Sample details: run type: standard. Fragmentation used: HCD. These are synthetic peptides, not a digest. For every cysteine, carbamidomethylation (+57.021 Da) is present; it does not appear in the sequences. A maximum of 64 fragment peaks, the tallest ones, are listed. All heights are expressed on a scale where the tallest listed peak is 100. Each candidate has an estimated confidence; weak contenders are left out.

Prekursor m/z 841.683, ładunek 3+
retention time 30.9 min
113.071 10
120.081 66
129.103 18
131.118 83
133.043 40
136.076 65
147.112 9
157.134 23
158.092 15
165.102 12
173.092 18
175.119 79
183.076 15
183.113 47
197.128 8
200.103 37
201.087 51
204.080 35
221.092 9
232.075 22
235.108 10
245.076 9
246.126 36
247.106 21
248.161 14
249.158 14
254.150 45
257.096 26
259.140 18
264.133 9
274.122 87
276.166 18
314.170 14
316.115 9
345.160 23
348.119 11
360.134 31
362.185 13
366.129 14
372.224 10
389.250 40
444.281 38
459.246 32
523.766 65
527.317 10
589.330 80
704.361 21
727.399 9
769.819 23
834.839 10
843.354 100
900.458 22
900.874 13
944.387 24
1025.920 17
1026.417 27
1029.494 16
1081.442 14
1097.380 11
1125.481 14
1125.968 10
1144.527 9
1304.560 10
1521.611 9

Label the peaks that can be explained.
175.119 [y1] | 276.166 [y2] | 389.250 [y3] | 589.330 [y5] | 704.361 [y6] | 459.246 [y8++] | 523.766 [y9++] | 769.819 [y13++] | 843.354 [y14++] | 900.874 [y15++] | 944.387 [y16++] | 1025.920 [y17++] | 274.122 [b2] | 345.160 [b3] | 158.092 [y1-NH3] | 259.140 [y2-NH3] | 372.224 [y3-NH3] | 900.458 [y8-NH3] | 1029.494 [y9-NH3] | 1144.527 [y10-NH3] | 1304.560 [y11-NH3] | 1521.611 [y13-NH3] | 834.839 [y14-NH3++] | 1081.442 [y18-NH3++] | 246.126 [a2] | 173.092 [internal-AE-CO] | 183.076 [internal-AE-H2O] | 200.103 [internal-AQ] | 201.087 [internal-AE] | 204.080 [internal-CA-CO] | 232.075 [internal-CA] | 245.076 [internal-DE] | 314.170 [internal-AEL] | 316.115 [internal-DAE] | 348.119 [internal-YSD-H2O] | 360.134 [internal-CAQ] | 366.129 [internal-YSD] | 120.081 [Imm-F] | 133.043 [Imm-C(cam)] | 136.076 [Imm-Y] | 1026.417 [y17++ iso1]

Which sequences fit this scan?
LCAQYSDFGCCDEGRDAELTR (high, 99%)

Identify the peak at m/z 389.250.
For m/z 389.250, the assignment is y3: the last 3 residues (LTR), charge 1+.

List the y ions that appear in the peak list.
y1, y2, y3, y5, y6, y8, y9, y13, y14, y15, y16 and y17.

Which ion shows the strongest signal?
m/z 843.354 is identified as y14++, representing the last 14 residues (FGCCDEGRDAELTR), charge 2+.